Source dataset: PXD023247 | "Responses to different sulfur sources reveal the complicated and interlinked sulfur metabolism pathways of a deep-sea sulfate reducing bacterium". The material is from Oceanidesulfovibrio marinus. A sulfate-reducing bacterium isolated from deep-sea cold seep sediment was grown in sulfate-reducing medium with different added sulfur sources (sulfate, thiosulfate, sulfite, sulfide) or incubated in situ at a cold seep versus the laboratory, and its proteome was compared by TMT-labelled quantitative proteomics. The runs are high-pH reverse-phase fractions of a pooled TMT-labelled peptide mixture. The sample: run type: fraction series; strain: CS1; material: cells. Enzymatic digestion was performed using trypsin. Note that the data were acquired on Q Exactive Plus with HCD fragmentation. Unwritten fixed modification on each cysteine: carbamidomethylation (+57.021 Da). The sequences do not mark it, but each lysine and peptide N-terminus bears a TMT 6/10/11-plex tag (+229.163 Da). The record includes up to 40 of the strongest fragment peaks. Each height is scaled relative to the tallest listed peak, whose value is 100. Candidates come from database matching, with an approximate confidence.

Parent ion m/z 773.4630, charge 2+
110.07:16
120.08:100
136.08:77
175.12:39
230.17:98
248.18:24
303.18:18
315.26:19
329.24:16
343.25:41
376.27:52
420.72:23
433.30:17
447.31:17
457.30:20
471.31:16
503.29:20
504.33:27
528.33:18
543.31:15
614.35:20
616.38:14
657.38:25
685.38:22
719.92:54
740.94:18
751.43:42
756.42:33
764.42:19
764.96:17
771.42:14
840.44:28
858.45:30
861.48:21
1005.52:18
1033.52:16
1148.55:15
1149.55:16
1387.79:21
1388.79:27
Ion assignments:
* 376.27 = y1+
* 447.31 = y2+
* 343.25 = b1+
* 471.31 = b2+
* 315.26 = a1+
* 764.96 = parent-NH3++
* 230.17 = intact tag
Candidate: IQQQLQMAK
Conf.: 0.90
PTMs: only the fixed ones | Elemental formula: C62[13C]8H122N16[15N]2O18S | Calculated mass: 1544.9114 Da | Matched intensity: 23% | Bonds covered: 4 of 8 | Observed mass: 1544.911 Da
Apparently also in the isolation window: VQAENSFYDGDSGTLTVQR (3+), giving y1+ 175.12, y2+ 303.18, b2+ 457.30, y4+ 503.29, b3+ 528.33, y5+ 616.38, b4+ 657.38, b5+ 771.42, b6+ 858.45, y8+ 861.48, b7+ 1005.52, y10+ 1033.52, y11+ 1148.55